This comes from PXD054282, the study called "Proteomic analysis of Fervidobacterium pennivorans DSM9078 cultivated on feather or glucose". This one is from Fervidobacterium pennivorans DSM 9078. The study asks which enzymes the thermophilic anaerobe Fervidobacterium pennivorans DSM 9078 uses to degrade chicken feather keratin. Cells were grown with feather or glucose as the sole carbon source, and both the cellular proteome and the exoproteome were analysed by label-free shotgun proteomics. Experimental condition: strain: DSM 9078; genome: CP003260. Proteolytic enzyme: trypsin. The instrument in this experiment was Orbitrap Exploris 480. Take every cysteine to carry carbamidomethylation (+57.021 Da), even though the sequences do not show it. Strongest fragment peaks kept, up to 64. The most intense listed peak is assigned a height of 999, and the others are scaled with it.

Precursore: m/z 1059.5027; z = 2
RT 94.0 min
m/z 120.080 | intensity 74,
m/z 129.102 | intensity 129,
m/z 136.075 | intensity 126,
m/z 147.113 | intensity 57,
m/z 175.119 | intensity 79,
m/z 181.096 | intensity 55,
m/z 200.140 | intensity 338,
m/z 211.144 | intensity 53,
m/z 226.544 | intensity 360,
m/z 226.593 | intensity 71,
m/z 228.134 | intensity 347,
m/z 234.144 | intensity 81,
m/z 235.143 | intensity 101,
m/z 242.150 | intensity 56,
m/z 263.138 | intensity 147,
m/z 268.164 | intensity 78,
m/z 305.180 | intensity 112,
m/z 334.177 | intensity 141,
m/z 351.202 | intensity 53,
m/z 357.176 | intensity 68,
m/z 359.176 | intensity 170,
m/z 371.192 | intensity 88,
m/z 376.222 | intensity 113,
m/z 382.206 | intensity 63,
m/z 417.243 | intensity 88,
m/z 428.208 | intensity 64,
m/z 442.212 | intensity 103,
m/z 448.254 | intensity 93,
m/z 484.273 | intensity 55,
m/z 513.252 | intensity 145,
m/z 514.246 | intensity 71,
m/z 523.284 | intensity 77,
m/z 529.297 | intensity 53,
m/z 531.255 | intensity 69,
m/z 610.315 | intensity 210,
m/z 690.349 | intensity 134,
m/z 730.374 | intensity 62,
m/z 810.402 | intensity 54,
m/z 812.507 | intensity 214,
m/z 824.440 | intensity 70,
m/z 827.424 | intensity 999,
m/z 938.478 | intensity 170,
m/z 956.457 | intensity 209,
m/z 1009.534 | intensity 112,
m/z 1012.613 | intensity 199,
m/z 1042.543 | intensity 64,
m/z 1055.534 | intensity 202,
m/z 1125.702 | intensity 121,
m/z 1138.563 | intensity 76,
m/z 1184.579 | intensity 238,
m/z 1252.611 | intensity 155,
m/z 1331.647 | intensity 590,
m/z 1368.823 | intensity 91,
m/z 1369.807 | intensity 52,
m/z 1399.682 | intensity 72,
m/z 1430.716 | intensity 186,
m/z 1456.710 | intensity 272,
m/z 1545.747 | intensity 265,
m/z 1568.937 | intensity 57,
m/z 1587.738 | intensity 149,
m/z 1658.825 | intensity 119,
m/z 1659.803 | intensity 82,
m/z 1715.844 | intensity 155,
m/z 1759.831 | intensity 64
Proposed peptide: NLMTAMGFNEANTLSFAASK [0.99]
Modifications: none; Elemental formula: C91H144N24O30S2; Calculated monoisotopic mass: 2116.9922 Da; Precursor mass error: -0.6 ppm; Protein match: Phenylalanine--tRNA ligase beta subunit (pheT, H9UCZ5); Precursor neutral mass: 2116.991 Da
Assignments: imm(F) = 120.080, y1-H2O = 129.102, y1 = 147.113, a2 = 200.140, b2 = 228.134, y2 = 234.144, y3 = 305.180, b3 = 359.176, y4 = 376.222, b4-H2O = 442.212, b5-H2O = 513.252, y5 = 523.284, b5 = 531.255, y6 = 610.315, y8 = 824.440, y9 = 938.478, y10 = 1009.534, y11 = 1138.563, y12 = 1252.611, y13 = 1399.682, y14 = 1456.710, y15 = 1587.738, y17 = 1759.831